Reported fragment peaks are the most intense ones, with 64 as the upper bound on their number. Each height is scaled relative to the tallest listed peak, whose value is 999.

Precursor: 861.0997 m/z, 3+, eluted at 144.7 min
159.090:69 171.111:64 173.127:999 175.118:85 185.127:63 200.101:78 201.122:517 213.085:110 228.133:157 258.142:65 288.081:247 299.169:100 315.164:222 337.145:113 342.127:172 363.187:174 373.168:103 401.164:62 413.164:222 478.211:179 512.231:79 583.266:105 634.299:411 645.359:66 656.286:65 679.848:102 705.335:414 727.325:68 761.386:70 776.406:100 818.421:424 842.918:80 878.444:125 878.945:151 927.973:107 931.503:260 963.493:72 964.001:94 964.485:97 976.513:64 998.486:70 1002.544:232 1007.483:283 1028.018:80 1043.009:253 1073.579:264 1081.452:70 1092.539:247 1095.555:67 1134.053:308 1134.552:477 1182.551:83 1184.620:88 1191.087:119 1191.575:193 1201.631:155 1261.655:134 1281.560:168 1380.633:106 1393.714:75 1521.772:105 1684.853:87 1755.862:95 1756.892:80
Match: none found
Observed mass: 2580.277 Da

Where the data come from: Digestion was done with trypsin. Note that the instrument was Q Exactive.